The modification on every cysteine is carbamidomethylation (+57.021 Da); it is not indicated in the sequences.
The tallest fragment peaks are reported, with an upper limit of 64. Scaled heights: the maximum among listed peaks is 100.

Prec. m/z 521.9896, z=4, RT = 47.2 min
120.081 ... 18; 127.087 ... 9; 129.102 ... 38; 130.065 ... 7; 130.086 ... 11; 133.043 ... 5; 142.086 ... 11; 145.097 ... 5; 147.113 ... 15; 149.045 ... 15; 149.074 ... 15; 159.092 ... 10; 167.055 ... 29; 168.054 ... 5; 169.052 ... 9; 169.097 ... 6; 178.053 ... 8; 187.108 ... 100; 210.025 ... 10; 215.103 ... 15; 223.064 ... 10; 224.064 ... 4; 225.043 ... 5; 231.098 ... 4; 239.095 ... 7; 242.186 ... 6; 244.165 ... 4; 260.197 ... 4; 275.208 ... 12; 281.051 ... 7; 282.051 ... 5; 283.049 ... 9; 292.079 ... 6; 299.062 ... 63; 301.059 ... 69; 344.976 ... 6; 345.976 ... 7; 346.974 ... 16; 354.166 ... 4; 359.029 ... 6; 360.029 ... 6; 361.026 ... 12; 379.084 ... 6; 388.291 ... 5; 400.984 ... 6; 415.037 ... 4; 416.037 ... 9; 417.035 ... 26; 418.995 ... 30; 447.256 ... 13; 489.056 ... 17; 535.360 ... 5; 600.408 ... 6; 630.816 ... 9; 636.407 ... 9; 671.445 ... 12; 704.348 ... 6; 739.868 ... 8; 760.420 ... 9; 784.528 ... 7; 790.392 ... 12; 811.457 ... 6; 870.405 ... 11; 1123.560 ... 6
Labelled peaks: 147.113 y1+ | 275.208 y2+ | 388.291 y3+ | 535.360 y4+ | 636.407 y5+ | 1123.560 y9+ | 630.816 y10++ | 704.348 y11++ | 739.868 y12++ | 790.392 y13++ | 870.405 y14++ | 215.103 b2+ | 129.102 y1-H2O+ | 130.086 y1-NH3+ | 187.108 a2+ | 120.081 Imm-F | 133.043 Imm-C(cam)
Proposed sequence: DVMCTAFHDNEETFLKK, 0.99
Chemical formula: C90H137N23O30S2
Calculated mass: 2083.9343 Da
Share of listed intensity explained: 34%
Cleavages seen: 12 of 16
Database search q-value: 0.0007
Protein: Albumin (ALB, P02768)
Protein positions: 145-161

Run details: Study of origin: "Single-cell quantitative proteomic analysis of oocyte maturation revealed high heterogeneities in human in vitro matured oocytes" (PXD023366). Species of origin: Homo sapiens. Recorded for this sample: material: oocyte (single cell); time: germinal vesicle stage; treatment: none (immature). Cleaved with trypsin. Fragmentation was carried out by HCD, with Q Exactive HF as the instrument.